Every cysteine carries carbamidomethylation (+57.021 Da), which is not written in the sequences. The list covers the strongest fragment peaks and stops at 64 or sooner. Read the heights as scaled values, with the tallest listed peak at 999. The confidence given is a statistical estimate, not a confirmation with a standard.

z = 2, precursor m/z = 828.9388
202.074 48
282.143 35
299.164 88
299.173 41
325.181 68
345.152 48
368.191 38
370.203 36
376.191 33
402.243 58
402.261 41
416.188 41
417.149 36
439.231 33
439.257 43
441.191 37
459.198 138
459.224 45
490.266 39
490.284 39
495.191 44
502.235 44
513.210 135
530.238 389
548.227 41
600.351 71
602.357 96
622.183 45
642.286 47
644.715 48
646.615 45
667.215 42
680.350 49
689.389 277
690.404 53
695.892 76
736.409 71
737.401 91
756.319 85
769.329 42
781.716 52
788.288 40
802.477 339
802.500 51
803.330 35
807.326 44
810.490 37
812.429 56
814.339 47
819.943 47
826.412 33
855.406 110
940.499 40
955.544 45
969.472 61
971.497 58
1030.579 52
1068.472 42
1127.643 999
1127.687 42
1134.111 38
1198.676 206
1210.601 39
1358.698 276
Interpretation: NALCAPEVISLINSR
Reliability: 99%
Mods: only the fixed ones
Chemical formula: C70H121N21O23S
Calculated monoisotopic mass: 1655.8665 Da
Mass error: -2.1 ppm
Backbone bonds with an ion: 10 of 14
Protein match: FAS-associated factor 2 (Faf2, Q3TDN2)
Species: Mus musculus
Neutral mass: 1655.863 Da
Fragment matches:
202.074 48 ?
282.143 35 b3-NH3
299.164 88 ?
299.173 41 b3
325.181 68 ?
345.152 48 ?
368.191 38 ?
370.203 36 ?
376.191 33 y3
402.243 58 ?
402.261 41 ?
416.188 41 ?
417.149 36 ?
439.231 33 ?
439.257 43 ?
441.191 37 b4-H2O
459.198 138 b4
459.224 45 ?
490.266 39 ?
490.284 39 ?
495.191 44 ?
502.235 44 ?
513.210 135 b5-NH3
530.238 389 b5
548.227 41 ?
600.351 71 ?
602.357 96 y5
622.183 45 ?
642.286 47 ?
644.715 48 ?
646.615 45 ?
667.215 42 ?
680.350 49 ?
689.389 277 y6
690.404 53 ?
695.892 76 ?
736.409 71 y13 2+
737.401 91 ?
756.319 85 b7
769.329 42 ?
781.716 52 ?
788.288 40 ?
802.477 339 y7
802.500 51 ?
803.330 35 ?
807.326 44 ?
810.490 37 ?
812.429 56 ?
814.339 47 ?
819.943 47 prec-H2O 2+
826.412 33 ?
855.406 110 b8
940.499 40 ?
955.544 45 ?
969.472 61 ?
971.497 58 ?
1030.579 52 y9
1068.472 42 ?
1127.643 999 y10
1127.687 42 ?
1134.111 38 ?
1198.676 206 y11
1210.601 39 ?
1358.698 276 y12

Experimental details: The analysed material came from Mus musculus. Sample conditions: material: sperm; genotype: wild type; extract: urea lysate, trypsin digest. The protease used was trypsin. Measured on timsTOF Pro.